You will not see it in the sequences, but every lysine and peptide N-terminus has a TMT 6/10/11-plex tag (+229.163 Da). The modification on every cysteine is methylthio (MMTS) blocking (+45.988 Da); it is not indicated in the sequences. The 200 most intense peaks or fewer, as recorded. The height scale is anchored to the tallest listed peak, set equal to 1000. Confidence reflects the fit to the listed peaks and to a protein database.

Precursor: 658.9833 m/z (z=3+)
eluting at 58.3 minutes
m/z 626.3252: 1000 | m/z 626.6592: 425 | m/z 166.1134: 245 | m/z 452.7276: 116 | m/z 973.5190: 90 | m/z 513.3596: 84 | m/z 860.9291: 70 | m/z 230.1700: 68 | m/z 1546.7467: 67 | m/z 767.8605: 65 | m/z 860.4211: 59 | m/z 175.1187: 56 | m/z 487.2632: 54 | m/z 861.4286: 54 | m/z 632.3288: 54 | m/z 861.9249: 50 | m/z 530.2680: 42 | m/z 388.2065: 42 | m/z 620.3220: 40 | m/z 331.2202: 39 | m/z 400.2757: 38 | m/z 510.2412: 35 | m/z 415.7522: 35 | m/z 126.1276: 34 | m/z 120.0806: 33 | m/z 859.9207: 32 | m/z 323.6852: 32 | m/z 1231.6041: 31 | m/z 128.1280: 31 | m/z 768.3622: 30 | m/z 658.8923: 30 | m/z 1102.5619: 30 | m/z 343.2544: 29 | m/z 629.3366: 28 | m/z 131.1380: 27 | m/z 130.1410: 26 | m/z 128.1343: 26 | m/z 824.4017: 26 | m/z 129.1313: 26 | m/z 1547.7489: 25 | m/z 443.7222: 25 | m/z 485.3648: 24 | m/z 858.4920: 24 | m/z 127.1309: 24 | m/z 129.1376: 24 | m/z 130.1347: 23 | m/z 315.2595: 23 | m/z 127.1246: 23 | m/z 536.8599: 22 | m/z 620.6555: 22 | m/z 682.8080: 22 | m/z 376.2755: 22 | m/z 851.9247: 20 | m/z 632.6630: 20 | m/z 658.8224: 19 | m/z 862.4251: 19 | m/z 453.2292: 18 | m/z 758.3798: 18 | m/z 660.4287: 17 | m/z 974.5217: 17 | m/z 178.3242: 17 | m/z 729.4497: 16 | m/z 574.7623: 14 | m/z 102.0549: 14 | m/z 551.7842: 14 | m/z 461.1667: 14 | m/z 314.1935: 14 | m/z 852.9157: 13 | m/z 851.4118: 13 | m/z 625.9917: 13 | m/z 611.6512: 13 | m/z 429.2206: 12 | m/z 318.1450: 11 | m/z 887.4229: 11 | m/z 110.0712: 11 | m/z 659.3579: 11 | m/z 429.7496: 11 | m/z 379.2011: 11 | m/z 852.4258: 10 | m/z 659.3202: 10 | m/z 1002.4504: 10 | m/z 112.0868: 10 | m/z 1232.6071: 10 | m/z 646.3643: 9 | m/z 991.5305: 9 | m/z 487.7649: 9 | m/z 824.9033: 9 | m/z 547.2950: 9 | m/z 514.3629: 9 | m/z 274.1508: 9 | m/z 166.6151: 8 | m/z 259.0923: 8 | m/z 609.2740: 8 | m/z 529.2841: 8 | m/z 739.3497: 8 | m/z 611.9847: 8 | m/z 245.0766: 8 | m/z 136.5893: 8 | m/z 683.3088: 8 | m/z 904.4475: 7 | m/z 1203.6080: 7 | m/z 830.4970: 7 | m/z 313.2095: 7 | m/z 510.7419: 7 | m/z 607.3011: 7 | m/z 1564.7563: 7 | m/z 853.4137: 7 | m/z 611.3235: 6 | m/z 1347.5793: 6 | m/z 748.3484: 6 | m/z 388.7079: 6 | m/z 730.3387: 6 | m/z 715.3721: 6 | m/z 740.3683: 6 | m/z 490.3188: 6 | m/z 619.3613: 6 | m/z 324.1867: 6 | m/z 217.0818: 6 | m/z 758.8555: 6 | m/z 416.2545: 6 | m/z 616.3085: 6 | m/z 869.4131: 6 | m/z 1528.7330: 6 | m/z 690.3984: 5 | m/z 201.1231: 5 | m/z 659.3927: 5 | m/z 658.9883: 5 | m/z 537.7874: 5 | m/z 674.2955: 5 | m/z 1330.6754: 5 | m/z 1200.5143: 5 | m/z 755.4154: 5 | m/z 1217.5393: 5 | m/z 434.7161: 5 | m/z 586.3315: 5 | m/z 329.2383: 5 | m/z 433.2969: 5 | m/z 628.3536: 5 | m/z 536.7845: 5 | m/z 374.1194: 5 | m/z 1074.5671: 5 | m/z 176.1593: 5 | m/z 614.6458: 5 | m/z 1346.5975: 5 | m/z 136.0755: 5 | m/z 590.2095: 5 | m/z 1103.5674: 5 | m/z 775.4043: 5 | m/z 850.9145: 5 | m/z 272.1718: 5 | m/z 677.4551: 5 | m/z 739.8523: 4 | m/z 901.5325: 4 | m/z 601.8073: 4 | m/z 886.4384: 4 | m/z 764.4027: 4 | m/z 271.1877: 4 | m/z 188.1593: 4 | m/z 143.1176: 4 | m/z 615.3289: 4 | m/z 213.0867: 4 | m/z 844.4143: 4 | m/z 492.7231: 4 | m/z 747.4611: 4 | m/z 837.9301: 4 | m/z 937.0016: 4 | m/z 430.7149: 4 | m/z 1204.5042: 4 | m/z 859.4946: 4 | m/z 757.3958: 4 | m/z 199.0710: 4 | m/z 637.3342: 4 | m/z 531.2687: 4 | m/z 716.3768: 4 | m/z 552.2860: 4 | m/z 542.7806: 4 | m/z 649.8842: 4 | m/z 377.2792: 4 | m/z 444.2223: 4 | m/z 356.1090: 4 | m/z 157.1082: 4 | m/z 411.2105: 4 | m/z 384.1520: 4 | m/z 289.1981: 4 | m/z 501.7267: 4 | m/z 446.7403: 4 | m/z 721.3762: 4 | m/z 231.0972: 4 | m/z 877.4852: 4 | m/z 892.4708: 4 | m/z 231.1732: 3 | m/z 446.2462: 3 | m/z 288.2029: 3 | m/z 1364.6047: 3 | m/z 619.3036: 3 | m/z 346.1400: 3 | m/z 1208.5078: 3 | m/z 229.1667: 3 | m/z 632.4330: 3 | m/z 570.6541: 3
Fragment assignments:
ion	m/z
y1	175.1187
y5	629.3366
y8	1002.4504
y8²⁺	501.7267
b1	343.2544
b5	860.4211
b5²⁺	430.7149
b6	973.5190
b6²⁺	487.2632
b7	1102.5619
b7²⁺	551.7842
b8	1231.6041
b8²⁺	616.3085
y5-H2O	611.3235
y8-H2O²⁺	492.7231
y13-H3PO4²⁺	767.8605
b7-H2O²⁺	542.7806
b8-H2O²⁺	607.3011
a1	315.2595
a7	1074.5671
a8	1203.6080
p-H3PO4³⁺	626.3252
p³⁺	658.9883
Imm-E	102.0549
Imm-H	110.0712
Imm-R-NH3	112.0868
reporter ion	126.1276
reporter ion	127.1246
reporter ion	127.1309
reporter ion	128.1280
reporter ion	128.1343
reporter ion	129.1313
reporter ion	129.1376
reporter ion	130.1347
reporter ion	130.1410
reporter ion	131.1380
b6²⁺ 13C	487.7649
b7²⁺ 13C	552.2860
p-H3PO4³⁺ 13C	626.6592
p³⁺ 13C	659.3202
y13-H3PO4²⁺ 13C	768.3622
b5 13C	861.4286
b5 13C2	862.4251
b6 13C	974.5217
b7 13C	1103.5674
b8 13C	1232.6071
Top hit: LVHS(ph)NLEEDPEEVR - high
Elemental formula: C78[13C]4H133N21[15N]O32P
Precursor mass error: -0.9 ppm
Share of listed intensity explained: 52%
Backbone bonds with an ion: 7 of 13
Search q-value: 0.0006
Protein: Intraflagellar transport protein 22 homolog (Ift22, Q9DAI2)
Residues: 145-158

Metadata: The sample analysed here came from Mus musculus. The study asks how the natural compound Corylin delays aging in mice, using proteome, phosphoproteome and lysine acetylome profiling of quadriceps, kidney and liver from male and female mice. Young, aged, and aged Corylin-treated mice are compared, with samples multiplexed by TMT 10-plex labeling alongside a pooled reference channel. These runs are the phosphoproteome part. Conditions of this sample: strain: C57BL/6J; material: quadriceps muscle; extract: TiO2 phosphopeptide enrichment (acetyl-lysine flow-through); sex: female; mixed groups: young, aged, aged + Corylin, pooled reference. enzyme=trypsin. MS instrument: Orbitrap Fusion Lumos.